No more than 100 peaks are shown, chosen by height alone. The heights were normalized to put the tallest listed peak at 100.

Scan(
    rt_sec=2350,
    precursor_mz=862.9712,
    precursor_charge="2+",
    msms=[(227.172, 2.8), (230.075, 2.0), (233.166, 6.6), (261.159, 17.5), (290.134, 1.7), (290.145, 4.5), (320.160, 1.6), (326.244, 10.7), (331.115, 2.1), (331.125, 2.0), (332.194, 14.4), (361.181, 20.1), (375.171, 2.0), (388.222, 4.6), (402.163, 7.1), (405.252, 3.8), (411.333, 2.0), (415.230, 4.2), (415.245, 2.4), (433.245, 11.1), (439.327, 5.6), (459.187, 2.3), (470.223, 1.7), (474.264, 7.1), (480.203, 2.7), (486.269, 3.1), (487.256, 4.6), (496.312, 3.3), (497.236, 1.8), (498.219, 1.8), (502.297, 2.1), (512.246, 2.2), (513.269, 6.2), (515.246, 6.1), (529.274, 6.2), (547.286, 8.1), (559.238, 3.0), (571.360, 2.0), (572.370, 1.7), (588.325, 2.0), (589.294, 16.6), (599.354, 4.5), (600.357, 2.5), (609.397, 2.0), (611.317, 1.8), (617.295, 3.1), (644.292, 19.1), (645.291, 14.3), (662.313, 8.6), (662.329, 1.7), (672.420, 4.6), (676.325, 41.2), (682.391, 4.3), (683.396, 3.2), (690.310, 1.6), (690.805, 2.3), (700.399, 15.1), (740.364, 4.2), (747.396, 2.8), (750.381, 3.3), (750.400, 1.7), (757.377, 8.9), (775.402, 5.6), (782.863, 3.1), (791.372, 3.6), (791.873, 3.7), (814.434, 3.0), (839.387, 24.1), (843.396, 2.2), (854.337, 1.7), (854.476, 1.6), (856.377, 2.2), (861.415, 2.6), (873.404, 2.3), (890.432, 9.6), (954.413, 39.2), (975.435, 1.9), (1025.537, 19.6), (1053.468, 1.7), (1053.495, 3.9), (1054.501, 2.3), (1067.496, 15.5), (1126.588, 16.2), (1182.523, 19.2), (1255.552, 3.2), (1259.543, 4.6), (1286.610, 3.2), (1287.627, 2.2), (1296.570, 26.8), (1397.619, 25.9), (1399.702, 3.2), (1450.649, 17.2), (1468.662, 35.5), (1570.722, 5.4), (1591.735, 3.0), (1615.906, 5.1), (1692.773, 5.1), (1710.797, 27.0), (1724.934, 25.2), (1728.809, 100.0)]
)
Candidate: LLVLC[+57.0215]TPNNPTGNALK
Certainty: highly likely, 90%
Error: -0.7 ppm; Explained intensity: 16%; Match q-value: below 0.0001; Protein match: Histidinol-phosphate aminotransferase 2 (hisC2, Q9A5B6); Location: 174-189; Order not fixed by the main ion series: P7-N8, P10-T11, G12-K16
Interpreted peaks:
ion	m/z
precursor	1724.93
b9	1025.54
y11	1126.59
b6	700.40
b3	326.24
y10(2+)	513.27
b4	439.33
b5	599.35
b6-18	682.39
y13	1399.70
b6-18 13C	683.40
y12	1286.61
y8	814.43
b2	227.17
b5 13C	600.36
y5	502.30
a5	571.36
a4	411.33

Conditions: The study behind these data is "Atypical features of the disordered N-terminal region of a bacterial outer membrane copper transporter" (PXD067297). Sample species: Caulobacter vibrioides NA1000. The sample: strain: NA1000; medium: PYE. The protease used was trypsin. Instrument = timsTOF Pro.